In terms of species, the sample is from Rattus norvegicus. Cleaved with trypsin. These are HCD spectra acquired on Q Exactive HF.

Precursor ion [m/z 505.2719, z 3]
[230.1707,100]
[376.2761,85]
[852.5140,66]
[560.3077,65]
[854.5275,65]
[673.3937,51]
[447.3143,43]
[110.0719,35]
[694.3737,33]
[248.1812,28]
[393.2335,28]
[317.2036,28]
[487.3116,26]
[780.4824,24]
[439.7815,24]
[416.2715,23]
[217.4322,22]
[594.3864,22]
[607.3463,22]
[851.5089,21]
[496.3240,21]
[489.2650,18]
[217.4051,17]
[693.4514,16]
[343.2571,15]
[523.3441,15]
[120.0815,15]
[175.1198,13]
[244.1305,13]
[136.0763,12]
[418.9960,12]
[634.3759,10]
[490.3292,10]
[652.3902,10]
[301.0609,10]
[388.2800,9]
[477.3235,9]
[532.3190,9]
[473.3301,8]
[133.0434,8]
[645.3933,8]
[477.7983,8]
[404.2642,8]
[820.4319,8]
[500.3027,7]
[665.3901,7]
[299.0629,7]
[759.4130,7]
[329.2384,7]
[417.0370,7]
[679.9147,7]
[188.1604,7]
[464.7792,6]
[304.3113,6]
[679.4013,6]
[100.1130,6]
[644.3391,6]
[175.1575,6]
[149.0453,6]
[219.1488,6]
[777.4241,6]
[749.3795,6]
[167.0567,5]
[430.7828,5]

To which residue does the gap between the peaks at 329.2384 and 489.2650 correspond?
The spacing comes out at 160.0266. That corresponds to cysteine (C) with carbamidomethylation, residue mass 160.0306.

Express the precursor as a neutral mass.
1512.794 Da, found by subtracting 1.00728 from the m/z and multiplying the difference by 3.

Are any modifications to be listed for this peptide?
Yes (a TMT 6/10/11-plex tag on the N-terminus, carbamidomethylation on C2, oxidation on M5, carbamidomethylation on C7 and a TMT 6/10/11-plex tag on K9).

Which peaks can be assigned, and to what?
376.2761 is y1 | 447.3143 is y2 | 607.3463 is y3 | 694.3737 is y4 | 329.2384 is b1 | 489.2650 is b2 | 560.3077 is b3 | 673.3937 is b4 | 820.4319 is b5 | 532.3190 is a3 | 645.3933 is a4 | 133.0434 is imm. C(cam) | 230.1707 is whole tag

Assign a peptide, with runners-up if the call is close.
* [TMT6plex]-VC[Carbamidomethyl]ALM[Oxidation]SC[Carbamidomethyl]AK[TMT6plex] (almost certain)

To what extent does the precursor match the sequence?
The m/z should be 505.2696 in theory, so the error is +4.6 ppm.

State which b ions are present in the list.
b1, b2, b3, b4 and b5.

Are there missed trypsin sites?
None.

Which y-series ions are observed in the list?
y1, y2, y3 and y4.